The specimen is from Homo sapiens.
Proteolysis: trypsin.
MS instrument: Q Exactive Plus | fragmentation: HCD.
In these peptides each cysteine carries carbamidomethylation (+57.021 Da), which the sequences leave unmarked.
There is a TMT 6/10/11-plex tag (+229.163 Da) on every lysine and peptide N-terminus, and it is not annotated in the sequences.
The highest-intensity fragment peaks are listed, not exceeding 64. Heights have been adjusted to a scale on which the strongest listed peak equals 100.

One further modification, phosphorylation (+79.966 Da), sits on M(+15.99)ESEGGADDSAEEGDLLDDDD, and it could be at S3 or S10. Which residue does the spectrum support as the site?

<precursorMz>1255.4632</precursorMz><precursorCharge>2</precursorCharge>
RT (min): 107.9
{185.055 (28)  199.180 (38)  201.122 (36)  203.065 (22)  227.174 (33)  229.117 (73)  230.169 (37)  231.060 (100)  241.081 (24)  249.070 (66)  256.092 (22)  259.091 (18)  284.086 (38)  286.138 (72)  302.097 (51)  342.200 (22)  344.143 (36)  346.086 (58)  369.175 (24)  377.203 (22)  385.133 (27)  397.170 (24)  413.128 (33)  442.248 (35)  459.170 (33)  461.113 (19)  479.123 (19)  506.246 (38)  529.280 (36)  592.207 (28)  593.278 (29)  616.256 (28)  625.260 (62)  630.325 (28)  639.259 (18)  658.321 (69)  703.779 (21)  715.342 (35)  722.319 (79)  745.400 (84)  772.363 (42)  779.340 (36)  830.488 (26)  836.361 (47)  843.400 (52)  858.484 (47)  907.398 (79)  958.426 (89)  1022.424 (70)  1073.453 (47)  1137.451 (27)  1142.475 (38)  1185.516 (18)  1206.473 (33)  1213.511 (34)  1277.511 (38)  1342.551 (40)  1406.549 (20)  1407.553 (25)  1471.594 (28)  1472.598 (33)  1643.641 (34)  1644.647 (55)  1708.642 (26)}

The fragment evidence, b4 at 722.319, b7 at 907.398 and b8 at 1022.424, agrees with S10 but not with S3. S10 carries the modification: M(+15.99)ESEGGADDS(+79.97)AEEGDLLDDDD.

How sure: secure, 99%
Peaks accounted for: {"y2": 249.070, "y4": 479.123, "y5": 592.207, "b1": 377.203, "b2": 506.246, "b3": 593.278, "b4": 722.319, "b5": 779.340, "b6": 836.361, "b7": 907.398, "b8": 1022.424, "b9": 1137.451, "y2-H2O": 231.060, "y3-H2O": 346.086, "y4-H2O": 461.113, "b2-CH4SO": 442.248, "b3-CH4SO": 529.280, "b4-CH4SO": 658.321, "b5-CH4SO": 715.342, "b6-CH4SO": 772.363, "b7-CH4SO": 843.400, "b8-CH4SO": 958.426, "b9-CH4SO": 1073.453, "b11-H3PO4": 1277.511, "b12-H3PO4": 1406.549, "int. GDL": 286.138, "int. ADD": 302.097, "int. DLL": 342.200, "int. LDD": 344.143, "int. LDDD": 459.170, "whole tag": 230.169, "b12-H3PO4 iso1": 1407.553}